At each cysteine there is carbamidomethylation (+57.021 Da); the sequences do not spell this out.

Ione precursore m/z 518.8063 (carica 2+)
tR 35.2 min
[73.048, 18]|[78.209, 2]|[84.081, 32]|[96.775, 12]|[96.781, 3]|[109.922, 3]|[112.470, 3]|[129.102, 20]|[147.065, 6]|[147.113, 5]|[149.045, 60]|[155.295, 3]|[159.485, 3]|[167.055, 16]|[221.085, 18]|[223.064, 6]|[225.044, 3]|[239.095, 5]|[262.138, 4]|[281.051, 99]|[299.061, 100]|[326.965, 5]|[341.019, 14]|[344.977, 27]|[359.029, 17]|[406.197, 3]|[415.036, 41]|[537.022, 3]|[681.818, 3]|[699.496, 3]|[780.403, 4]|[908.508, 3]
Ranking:
1. KKIEYLDK (0.90)
Mods: none | Share of listed intensity explained: 12% | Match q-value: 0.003 | Protein match: Iron-uptake system-binding protein (feuA, P40409) | Measured neutral mass: 1035.598 Da | Order not shown by the fragments: I3-L6
Ions assigned: 84.081: K-NH3 immonium; 129.102: y1-H2O; 147.113: y1; 780.403: y6; 262.138: y2; 908.508: y7

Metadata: The study covers Escherichia coli and Bacillus subtilis subsp. subtilis 6051-HGW. Cell pellets lysed in SDS/DTT buffer at 95 °C, FASP tryptic digestion; 400-800 ng peptides on C18 precolumn and 50 cm PepMap C18 column, 140 min gradient, Q Exactive Plus, MS1 resolution 70,000, data-dependent MS/MS. The sample: strain: ATCC 6051; material: cells; medium: Bacillus minimal medium with glucose; treatment: glucose-2-13C labeling; dose: 0% 13C2 glucose (natural abundance). Digestion of the proteins employed trypsin. How were the spectra acquired? On Q Exactive Plus, using HCD.